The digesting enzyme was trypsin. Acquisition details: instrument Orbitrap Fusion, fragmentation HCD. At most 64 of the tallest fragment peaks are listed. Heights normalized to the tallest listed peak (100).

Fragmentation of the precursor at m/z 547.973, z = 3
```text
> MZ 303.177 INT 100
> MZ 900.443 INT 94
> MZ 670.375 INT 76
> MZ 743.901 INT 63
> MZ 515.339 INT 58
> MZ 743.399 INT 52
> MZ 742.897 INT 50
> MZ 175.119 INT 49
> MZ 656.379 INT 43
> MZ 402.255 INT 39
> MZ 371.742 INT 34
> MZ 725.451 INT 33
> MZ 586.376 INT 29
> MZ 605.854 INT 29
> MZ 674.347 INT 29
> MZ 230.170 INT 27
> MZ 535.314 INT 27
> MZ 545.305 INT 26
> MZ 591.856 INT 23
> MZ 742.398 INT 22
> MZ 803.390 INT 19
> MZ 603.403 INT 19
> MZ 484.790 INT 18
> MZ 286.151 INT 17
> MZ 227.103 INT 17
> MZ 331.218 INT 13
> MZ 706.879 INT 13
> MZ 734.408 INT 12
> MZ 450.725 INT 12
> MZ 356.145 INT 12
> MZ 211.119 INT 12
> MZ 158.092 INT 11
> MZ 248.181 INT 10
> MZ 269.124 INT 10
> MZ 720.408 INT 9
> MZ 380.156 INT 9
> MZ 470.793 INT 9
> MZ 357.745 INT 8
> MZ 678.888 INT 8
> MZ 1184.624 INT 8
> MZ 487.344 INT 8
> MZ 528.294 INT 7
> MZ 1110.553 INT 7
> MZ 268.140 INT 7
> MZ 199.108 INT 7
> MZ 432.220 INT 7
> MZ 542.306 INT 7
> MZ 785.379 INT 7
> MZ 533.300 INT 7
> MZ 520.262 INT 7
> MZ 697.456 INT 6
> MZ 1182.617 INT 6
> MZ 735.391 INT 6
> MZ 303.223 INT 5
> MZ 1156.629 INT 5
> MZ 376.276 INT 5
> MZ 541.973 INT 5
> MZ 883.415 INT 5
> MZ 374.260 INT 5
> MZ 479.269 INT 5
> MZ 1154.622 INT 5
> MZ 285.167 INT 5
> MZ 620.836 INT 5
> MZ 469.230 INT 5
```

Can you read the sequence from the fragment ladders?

The precursor at m/z 547.973, charge 3+, has a neutral mass of 1640.897 Da.

Start at 19.018 (water plus a proton) and follow the y series from the C-terminus:
y1 175.119: +156.101 = R
y2 303.177: +128.058 = Q
y3 432.220: +129.043 = E
y4 545.305: +113.085 = L/I
y5 674.347: +129.042 = E
y6 803.390: +129.043 = E
y7 900.443: +97.053 = P
What remains between the final y ion and the whole peptide (MH+)? 741.46 = an open gap

b fragments, read from the N-terminus, starting with one proton (1.007):
b1 331.218: +330.211 = T with the terminal +229.16
b2 402.255: +71.037 = A
b3 515.339: +113.084 = L/I
b4 586.376: +71.037 = A

Between the cleavages of b 586.376 and y 900.443, by the precursor mass: 156.09 = R

The peptide comes out as (tmt)-TALARPEELEQR, calculated mass 1640.905 Da. Note that the steps do not separate L from I.

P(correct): 0.99
Fragment annotation:
y1-NH3: 158.092
y1: 175.119
internal-PE-CO: 199.108
internal-PE: 227.103
intact tag: 230.170
y2-H2O: 285.167
y2-NH3: 286.151
y2: 303.177
a1: 303.223
b1: 331.218
internal-PEE: 356.145
b5++: 371.742
a2: 374.260
b2: 402.255
y3: 432.220
y7++: 450.725
internal-PEEL: 469.230
b7++: 484.790
a3: 487.344
b3: 515.339
y8-NH3++: 520.262
p-H2O+++: 541.973
p-NH3+++: 542.306
y4: 545.305
b4: 586.376
b9++: 605.854
y10++: 620.836
b10++: 670.375
y5: 674.347
b5-NH3: 725.451
b11++: 734.408
y6-H2O: 785.379
y6: 803.390
y7-NH3: 883.415
y7: 900.443
y9-NH3: 1110.553